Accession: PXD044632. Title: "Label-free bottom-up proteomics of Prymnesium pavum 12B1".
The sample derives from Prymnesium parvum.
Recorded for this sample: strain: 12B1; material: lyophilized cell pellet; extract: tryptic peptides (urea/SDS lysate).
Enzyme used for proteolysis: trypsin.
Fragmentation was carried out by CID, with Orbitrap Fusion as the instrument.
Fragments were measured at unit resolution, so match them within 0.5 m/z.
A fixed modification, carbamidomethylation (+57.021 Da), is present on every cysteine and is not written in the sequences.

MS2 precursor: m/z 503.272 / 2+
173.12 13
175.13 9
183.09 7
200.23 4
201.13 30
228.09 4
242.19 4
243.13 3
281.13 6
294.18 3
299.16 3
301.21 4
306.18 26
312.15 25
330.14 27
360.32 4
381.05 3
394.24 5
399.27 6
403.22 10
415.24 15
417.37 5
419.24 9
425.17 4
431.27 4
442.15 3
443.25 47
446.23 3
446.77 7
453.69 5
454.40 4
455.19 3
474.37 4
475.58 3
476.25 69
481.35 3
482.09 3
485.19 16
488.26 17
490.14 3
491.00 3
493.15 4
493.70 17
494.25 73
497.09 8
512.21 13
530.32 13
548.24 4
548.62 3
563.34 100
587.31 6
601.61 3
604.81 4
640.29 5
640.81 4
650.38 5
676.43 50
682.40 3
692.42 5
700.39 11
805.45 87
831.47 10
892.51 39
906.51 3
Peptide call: ISELSGIMR (99%)
Modifications: none
Chemical formula: C42H76N12O14S
Calculated mass: 1004.5325 Da
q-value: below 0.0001
Protein match: cGMP-dependent protein kinase (AB1Y20_020340, A0AB34JUU7)
Observed mass: 1004.529 Da
Fragment assignments: 173.12 [a2] | 175.13 [y1] | 183.09 [b2-H2O] | 201.13 [b2] | 306.18 [y2] | 312.15 [b3-H2O] | 330.14 [b3] | 403.22 [y7^2] | 415.24 [a4] | 419.24 [y3] | 425.17 [b4-H2O] | 443.25 [b4] | 446.77 [y8^2] | 476.25 [y4] | 494.25 [precursor-H2O^2] | 512.21 [b5-H2O] | 530.32 [b5] | 563.34 [y5] | 587.31 [b6] | 676.43 [y6] | 682.40 [b7-H2O] | 700.39 [b7] | 805.45 [y7] | 831.47 [b8] | 892.51 [y8]